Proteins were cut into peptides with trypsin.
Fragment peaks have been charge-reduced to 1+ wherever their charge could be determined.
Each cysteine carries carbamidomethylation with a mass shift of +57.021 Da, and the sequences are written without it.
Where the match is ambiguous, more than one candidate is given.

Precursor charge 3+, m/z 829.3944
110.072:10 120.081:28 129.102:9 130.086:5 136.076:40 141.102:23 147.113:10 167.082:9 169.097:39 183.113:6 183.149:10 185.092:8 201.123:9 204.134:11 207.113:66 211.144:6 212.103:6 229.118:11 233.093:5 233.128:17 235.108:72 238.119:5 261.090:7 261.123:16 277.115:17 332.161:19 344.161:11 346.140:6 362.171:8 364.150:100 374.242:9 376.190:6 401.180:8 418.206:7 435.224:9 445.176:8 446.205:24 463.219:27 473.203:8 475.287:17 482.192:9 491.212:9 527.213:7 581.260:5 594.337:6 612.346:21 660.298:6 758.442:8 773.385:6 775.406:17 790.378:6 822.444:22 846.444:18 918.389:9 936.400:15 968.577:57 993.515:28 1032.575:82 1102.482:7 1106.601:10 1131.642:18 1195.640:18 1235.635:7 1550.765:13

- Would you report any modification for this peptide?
  Negative.

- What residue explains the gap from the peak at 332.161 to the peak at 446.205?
  Measured gap 114.044 versus residue mass 114.043: a match to asparagine (N).

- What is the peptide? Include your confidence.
  PAYNPYTEPSMEIFAYHTGLGK
ID confidence: almost certain

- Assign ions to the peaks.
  [(147.11, "y1"), (204.13, "y2"), (374.24, "y4"), (475.29, "y5"), (612.35, "y6"), (775.41, "y7"), (846.44, "y8"), (993.52, "y9"), (1106.60, "y10"), (1235.64, "y11"), (1550.77, "y14"), (169.10, "b2"), (332.16, "b3"), (446.21, "b4"), (129.10, "y1-H2O"), (130.09, "y1-NH3"), (594.34, "y6-H2O"), (1102.48, "b10-H2O"), (141.10, "a2"), (418.21, "a4"), (344.16, "internal PYT-H2O"), (362.17, "internal PYT"), (445.18, "internal EPSM"), (491.21, "internal PYTE"), (110.07, "H immonium"), (120.08, "F immonium"), (136.08, "Y immonium")]

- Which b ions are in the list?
  b2, b3 and b4.